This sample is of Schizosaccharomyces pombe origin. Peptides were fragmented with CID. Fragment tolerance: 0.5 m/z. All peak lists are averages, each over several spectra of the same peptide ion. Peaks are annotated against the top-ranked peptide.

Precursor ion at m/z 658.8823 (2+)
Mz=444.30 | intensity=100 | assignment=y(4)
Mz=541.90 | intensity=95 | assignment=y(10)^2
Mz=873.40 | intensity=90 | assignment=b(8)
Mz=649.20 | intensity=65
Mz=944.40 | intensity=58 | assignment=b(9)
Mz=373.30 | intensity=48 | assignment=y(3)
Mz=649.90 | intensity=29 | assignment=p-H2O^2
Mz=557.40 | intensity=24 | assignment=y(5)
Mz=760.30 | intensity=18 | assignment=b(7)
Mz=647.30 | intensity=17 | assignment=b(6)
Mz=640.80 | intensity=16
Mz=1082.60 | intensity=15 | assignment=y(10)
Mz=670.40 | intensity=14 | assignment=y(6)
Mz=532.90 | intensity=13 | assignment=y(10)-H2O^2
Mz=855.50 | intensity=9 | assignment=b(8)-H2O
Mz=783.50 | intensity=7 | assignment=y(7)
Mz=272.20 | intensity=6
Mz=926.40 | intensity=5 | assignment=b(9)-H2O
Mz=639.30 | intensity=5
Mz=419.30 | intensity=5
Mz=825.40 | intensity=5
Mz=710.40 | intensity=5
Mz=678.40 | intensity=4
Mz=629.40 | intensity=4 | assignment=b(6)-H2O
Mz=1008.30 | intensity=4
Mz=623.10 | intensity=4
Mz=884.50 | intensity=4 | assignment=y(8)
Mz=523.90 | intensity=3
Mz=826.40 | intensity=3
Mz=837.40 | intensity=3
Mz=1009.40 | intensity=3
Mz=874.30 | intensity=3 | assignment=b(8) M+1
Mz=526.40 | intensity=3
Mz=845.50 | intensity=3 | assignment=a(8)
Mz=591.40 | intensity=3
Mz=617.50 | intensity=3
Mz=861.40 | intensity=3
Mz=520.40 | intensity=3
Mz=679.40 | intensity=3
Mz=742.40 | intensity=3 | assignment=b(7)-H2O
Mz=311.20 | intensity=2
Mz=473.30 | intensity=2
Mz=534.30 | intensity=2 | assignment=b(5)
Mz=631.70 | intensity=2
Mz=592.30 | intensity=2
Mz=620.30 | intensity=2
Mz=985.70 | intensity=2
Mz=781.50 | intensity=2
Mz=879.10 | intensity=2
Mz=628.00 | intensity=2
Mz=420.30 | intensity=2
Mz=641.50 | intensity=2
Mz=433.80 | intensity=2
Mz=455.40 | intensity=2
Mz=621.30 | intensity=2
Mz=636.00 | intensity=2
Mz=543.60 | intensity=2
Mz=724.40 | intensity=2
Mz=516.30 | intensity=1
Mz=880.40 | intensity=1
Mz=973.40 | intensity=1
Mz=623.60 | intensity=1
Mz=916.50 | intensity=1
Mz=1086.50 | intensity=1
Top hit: AYPTTLILAPTR
Est. probability: 0.99
Not ruled out: -
Intensity explained: 75% | Backbone bonds with an ion: 7 of 11 | Species: Schizosaccharomyces pombe | Residues whose order the peaks leave open: A1-Y2, P3-T4, P10-R12